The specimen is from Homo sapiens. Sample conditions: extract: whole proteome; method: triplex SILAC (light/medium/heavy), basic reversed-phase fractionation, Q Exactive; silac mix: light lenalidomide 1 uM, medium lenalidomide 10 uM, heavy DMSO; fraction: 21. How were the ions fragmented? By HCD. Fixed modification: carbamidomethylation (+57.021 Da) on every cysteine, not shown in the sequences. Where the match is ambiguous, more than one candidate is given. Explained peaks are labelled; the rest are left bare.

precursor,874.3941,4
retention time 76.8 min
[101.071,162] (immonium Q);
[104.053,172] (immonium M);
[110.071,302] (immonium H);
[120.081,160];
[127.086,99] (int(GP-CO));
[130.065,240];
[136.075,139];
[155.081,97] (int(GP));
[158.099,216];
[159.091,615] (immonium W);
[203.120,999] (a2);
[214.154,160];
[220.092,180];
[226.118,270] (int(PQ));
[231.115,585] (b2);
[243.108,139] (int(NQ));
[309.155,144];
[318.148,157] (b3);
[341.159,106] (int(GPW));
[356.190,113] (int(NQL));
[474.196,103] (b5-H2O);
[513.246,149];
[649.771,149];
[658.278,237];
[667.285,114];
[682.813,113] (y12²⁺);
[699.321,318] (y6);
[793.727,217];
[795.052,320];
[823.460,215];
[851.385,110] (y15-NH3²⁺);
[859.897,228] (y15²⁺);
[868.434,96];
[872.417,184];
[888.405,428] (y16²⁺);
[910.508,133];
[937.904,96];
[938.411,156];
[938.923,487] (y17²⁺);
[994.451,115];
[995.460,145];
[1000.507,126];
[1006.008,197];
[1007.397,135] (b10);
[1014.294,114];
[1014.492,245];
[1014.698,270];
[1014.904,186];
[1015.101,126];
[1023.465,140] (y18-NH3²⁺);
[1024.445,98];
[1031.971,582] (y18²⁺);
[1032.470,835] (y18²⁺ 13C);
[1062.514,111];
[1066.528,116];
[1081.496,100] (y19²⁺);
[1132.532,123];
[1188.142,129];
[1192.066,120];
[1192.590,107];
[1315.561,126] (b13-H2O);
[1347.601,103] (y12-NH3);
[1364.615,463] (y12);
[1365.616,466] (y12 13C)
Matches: {"MVSSSTENNGPQTVWTGPWAPHMNSVHMNQLG": 0.90}
Modified residues: none | Molecular formula: C149H224N44O48S3 | Calculated mass: 3493.5602 Da | Mass error: -3.7 ppm | Explained intensity: 60% | Backbone bonds with an ion: 10 of 31 | Source protein: Ankyrin repeat domain-containing protein 17 (ANKRD17, O75179) | Residues: 2572-2603 | Species: Homo sapiens | Measured neutral mass: 3493.547 Da | Order not fixed by the main ion series: M1-V2, S4-G10, P11-T13, P18-A20, P21-V26, H27-G32